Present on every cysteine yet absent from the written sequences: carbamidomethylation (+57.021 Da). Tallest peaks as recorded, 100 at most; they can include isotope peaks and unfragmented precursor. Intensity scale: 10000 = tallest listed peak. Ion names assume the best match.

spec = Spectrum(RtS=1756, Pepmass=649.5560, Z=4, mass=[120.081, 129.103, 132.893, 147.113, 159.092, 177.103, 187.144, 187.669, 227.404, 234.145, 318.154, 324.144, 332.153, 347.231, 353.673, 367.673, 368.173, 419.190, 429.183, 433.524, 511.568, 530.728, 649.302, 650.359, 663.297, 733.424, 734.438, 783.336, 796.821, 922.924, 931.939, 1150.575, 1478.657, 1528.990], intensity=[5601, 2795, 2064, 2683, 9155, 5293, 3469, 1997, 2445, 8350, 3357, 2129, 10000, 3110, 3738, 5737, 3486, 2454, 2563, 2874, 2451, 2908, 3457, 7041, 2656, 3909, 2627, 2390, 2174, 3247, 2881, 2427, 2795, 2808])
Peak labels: y1 = 147.113, y2 = 234.145, y3 = 347.231, y6 = 733.424, y10 = 1150.575, b4 = 429.183, b6 = 663.297, b6^2+ = 332.153, b7^2+ = 367.673, b10^2+ = 530.728, b12^3+ = 433.524, b14^3+ = 511.568, y1-18 = 129.103, y16-17^2+ = 922.924, b3-18 = 324.144, a2 = 177.103, immonium F = 120.081, immonium W = 159.092, b7^2+ 13C = 368.173
Shortlist:
- GFHSPHAPDNHTFSSNESLWISK (99%)
Chemical formula: C116H163N33O36
Monoisotopic mass: 2594.1938 Da
Mass error: +0.4 ppm
Matched intensity: 64%
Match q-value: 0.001
Source protein: Uncharacterized protein YieE (yieE, P0ADM8)
Protein positions: 111-133
Organism: Escherichia coli
Precursor neutral mass: 2594.195 Da
Residues the ladder does not order: G1-S4, P5-H6, P8-N10, H11-T12, S15-E17, S18-W20

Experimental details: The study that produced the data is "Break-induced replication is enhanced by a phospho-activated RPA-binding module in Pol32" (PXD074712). The study covers Escherichia coli and Saccharomyces cerevisiae. Experimental condition: material: recombinant Trx-Pol32 RBM (aa 248-264) fusion protein expressed in E. coli; treatment: in vitro kinase reaction with TAP-tagged Cdc5. The peptides result from digestion with trypsin. Instrument: Orbitrap Exploris 480 (fragmentation by HCD).